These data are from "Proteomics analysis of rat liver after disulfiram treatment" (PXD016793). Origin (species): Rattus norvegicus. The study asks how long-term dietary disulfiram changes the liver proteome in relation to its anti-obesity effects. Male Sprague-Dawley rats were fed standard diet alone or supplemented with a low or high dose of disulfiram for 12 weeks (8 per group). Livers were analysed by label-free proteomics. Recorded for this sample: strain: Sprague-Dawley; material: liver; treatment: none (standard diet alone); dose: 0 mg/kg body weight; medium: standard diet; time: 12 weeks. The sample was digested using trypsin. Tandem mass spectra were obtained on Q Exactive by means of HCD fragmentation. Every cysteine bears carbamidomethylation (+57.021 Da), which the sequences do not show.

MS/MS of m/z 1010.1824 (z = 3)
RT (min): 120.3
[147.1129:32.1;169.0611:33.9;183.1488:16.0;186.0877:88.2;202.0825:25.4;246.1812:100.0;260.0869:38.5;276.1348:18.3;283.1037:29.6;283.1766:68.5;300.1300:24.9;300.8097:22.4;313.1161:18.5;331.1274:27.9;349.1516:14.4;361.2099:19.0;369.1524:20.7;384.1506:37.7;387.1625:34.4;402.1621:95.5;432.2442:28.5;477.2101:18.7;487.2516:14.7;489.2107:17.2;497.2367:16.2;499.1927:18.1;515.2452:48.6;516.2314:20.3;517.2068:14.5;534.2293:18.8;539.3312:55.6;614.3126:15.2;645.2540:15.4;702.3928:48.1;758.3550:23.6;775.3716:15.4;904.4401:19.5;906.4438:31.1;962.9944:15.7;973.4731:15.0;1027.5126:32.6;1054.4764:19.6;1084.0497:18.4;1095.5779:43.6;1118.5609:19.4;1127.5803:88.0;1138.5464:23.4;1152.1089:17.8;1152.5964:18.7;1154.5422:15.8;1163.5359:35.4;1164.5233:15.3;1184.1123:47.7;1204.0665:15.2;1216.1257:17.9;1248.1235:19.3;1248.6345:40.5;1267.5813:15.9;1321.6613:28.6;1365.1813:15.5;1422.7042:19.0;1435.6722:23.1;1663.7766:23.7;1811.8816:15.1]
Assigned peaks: {"147.1129": "y1", "169.0611": "b2-NH3", "186.0877": "b2", "202.0825": "int. NS", "246.1812": "y2", "276.1348": "int. FQ", "283.1037": "b3-NH3", "300.1300": "b3", "349.1516": "int. NSF", "361.2099": "y3", "369.1524": "b4-H2O", "387.1625": "b4", "432.2442": "y4", "477.2101": "int. QNSF", "517.2068": "b5-NH3", "534.2293": "b5", "645.2540": "b6-NH3", "758.3550": "b7-NH3", "775.3716": "b7", "906.4438": "y17^2", "962.9944": "y18^2", "1027.5126": "y19^2", "1084.0497": "y20^2", "1095.5779": "y21-CH4SO^2", "1118.5609": "y21-H2O^2", "1127.5803": "y21^2", "1152.1089": "y22-CH4SO^2", "1184.1123": "y22^2", "1248.1235": "y23^2", "1248.6345": "y23^2 iso1", "1321.6613": "y24^2", "1365.1813": "y25^2", "1811.8816": "y17"}
Suggested sequence: GQNSFQISLEISYTGSRPASNM(ox)VIADVK [strong, 90%]
Chemical formula: C130H210N36O45S
Theoretical neutral mass: 3027.4972 Da
Error: +9.3 ppm
Matched intensity: 54%
Residues whose order the peaks leave open: G1-Q2, S12-I24